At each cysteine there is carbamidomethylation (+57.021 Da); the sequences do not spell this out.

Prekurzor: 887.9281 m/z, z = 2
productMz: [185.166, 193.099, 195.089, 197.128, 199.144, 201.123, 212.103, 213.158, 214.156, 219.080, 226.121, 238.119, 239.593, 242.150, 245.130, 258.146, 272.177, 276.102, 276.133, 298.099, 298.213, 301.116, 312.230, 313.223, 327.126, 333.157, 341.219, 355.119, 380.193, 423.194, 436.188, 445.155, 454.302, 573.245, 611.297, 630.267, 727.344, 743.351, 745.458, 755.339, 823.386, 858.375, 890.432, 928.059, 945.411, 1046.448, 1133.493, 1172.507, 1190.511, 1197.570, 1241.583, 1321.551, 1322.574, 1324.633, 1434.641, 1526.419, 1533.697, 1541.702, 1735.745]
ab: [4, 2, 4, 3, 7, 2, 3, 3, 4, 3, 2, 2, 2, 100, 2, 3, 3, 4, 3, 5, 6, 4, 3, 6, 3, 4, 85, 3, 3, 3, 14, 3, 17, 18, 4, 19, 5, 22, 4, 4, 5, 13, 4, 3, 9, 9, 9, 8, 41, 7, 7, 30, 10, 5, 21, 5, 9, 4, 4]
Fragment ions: 185.17: int VL-CO; 195.09: int GH; 199.14: int VV; 213.16: int VL; 214.16: a2; 242.15: b2; 245.13: int LM; 258.15: y2-H2O; 276.10: int MGS; 298.10: int HC; 312.23: int VVL; 313.22: a3; 341.22: b3; 355.12: int GHC; 436.19: y3; 454.30: b4; 573.25: y4; 630.27: y5; 743.35: y6; 858.38: y7; 945.41: y8; 1046.45: y9; 1133.49: y10; 1172.51: y11-H2O; 1190.51: y11; 1321.55: y12; 1434.64: y13; 1533.70: y14
Proposed sequence: [Carbamyl]-VVVLMGSTSDLGHCEK
Certainty: 0.85
Elemental formula: C73H123N21O26S2
Monoisotopic mass: 1773.8390 Da
Precursor error: +1.5 ppm
Intensity explained: 79%
Backbone bonds with an ion: 12 of 15
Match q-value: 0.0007
Protein: Bifunctional phosphoribosylaminoimidazole carboxylase/phosphoribosylaminoimidazole succinocarboxamide synthetase (PAICS, P22234)
Position in protein: 268-283
Protein's organism: Homo sapiens

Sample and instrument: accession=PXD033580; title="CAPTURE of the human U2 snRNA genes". Source organism: Homo sapiens. Experimental condition: strain: HEK293 stably expressing dCas9BAP and BirA; material: crosslinked chromatin; treatment: no guide (dCas9 alone); extract: streptavidin pull-down of biotinylated dCas9 (CAPTURE). The protease here was trypsin. The fragmentation method was HCD, and the measurements were made on Q Exactive.